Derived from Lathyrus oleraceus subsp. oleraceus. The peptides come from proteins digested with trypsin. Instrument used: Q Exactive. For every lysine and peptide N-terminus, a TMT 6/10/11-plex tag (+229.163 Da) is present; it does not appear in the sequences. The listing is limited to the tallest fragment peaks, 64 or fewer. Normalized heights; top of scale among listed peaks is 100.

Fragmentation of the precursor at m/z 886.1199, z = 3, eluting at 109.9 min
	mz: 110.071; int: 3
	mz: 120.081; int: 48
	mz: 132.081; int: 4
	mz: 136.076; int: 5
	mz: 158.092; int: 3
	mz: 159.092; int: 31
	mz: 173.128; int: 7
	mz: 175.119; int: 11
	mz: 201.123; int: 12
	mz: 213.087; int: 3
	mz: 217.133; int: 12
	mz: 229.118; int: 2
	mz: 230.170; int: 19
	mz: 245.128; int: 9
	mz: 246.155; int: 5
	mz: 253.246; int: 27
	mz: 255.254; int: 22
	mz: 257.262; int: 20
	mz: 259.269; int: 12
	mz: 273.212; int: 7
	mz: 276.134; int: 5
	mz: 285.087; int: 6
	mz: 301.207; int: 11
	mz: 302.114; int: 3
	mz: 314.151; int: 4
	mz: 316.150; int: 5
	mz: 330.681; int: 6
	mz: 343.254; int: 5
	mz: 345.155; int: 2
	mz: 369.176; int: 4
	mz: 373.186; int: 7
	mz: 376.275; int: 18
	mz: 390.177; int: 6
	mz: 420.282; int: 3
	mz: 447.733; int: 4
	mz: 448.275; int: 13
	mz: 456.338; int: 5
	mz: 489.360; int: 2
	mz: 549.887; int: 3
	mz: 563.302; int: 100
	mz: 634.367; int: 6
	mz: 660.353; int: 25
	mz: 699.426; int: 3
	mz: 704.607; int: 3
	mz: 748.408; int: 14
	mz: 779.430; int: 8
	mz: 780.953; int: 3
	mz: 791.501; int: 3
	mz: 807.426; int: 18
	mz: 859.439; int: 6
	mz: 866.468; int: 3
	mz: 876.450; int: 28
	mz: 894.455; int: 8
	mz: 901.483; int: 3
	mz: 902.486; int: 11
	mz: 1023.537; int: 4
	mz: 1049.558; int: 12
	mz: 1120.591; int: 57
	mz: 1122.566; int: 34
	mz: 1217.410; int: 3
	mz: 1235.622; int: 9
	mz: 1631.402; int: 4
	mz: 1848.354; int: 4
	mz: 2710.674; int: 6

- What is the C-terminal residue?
  R (arginine).

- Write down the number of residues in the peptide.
  Residues: 20.

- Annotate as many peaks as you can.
  m/z 175.119: y1
m/z 246.155: y2
m/z 634.367: y5
m/z 748.408: y6
m/z 1023.537: y8
m/z 1120.591: y9
m/z 1235.622: y10
m/z 301.207: b1
m/z 448.275: b2
m/z 563.302: b3
m/z 660.353: b4
m/z 807.426: b5
m/z 894.455: b6
m/z 1122.566: b8
m/z 158.092: y1-NH3
m/z 859.439: y7-NH3
m/z 876.450: b6-H2O
m/z 273.212: a1
m/z 420.282: a2
m/z 779.430: a5
m/z 173.128: int. SL-CO
m/z 201.123: int. SL
m/z 213.087: int. DP
m/z 217.133: int. PF-CO
m/z 229.118: int. LD
m/z 245.128: int. PF
m/z 276.134: int. FQ
m/z 302.114: int. WD
m/z 316.150: int. SLD
m/z 373.186: int. PFQ
m/z 390.177: int. FQN
m/z 120.081: imm F
m/z 159.092: imm W
m/z 230.170: intact tag

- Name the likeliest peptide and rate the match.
  AFDPFSLDLWDPFQNFQLAR, probability 99%

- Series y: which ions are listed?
  y1, y2, y5, y6, y8, y9 and y10.

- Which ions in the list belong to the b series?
  b1, b2, b3, b4, b5, b6 and b8.

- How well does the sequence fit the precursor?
  The error is +2.0 ppm relative to the theoretical m/z of 886.1181.